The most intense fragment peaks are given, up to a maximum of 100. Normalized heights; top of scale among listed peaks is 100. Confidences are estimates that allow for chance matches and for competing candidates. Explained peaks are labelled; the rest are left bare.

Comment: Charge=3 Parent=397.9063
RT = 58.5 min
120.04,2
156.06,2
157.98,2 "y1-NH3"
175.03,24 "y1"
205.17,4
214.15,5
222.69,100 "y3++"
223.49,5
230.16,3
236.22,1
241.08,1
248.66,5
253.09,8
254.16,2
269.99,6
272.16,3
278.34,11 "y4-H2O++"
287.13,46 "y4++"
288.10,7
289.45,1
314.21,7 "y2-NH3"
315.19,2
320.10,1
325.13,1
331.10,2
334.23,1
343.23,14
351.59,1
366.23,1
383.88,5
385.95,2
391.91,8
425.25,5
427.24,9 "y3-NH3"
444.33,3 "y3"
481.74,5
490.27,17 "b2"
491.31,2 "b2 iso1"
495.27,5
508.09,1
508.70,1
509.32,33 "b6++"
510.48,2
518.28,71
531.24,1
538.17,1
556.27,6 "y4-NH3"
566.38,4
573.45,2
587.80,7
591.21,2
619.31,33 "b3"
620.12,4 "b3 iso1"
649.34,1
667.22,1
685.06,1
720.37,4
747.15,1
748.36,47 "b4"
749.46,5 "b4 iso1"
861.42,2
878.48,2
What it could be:
#1 (tmt)-FLEELRR (probable)
Mods: a TMT 6/10/11-plex tag on the N-terminus
Precursor mass error: -0.3 ppm
Matched intensity: 62%
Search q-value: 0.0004

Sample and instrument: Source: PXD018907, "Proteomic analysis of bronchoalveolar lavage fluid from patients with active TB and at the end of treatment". Sample from Homo sapiens. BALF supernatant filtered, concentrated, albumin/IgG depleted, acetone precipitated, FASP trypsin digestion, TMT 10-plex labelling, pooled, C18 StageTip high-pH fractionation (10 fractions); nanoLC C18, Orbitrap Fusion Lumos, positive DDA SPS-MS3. Sample conditions: material: bronchoalveolar lavage fluid supernatant; mixed groups: active TB pretreatment and end of treatment in one TMT set; extract: albumin and IgG depleted, C18 StageTip fractionated peptides; fraction: fraction 5. The digest was prepared with trypsin. Fragmentation by CID; spectra measured on Orbitrap Fusion Lumos. Fragment tolerance: 0.5 m/z.